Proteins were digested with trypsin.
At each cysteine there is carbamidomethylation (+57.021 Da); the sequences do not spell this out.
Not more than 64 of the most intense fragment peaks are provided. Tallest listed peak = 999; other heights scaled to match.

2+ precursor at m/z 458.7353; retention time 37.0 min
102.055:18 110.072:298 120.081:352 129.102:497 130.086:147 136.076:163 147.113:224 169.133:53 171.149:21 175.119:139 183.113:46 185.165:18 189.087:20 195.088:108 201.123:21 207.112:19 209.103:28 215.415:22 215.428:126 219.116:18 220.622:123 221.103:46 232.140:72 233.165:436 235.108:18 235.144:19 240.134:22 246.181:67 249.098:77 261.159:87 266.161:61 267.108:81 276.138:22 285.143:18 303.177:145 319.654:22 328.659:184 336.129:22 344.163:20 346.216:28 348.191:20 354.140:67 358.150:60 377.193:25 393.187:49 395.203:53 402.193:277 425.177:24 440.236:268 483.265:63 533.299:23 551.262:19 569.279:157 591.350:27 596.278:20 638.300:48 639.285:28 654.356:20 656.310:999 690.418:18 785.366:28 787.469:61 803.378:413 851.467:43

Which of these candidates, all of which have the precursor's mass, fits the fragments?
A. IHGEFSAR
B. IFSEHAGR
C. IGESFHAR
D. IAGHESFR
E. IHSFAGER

It's B: IFSEHAGR. Matched b and y ions per candidate: 3 for A, 13 for B, 3 for C, 3 for D and 3 for E.

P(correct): 0.99
Marked peaks: imm E at 102.055; imm H at 110.072; imm F at 120.081; y1 at 175.119; int. FS-CO at 207.112; int. HA at 209.103; y4++ at 220.622; y2 at 232.140; a2 at 233.165; int. FS at 235.108; int. EH-H2O at 249.098; b2 at 261.159; int. EH at 267.108; y5-H2O++ at 276.138; y5++ at 285.143; y3 at 303.177; y6-H2O++ at 319.654; y6++ at 328.659; int. SEH-H2O at 336.129; b3 at 348.191; int. SEH at 354.140; y7-H2O++ at 393.187; y7++ at 402.193; int. SEHA at 425.177; y4 at 440.236; y5 at 569.279; b5-H2O at 596.278; y6-H2O at 638.300; y6-NH3 at 639.285; y6 at 656.310; y7-H2O at 785.366; y7 at 803.378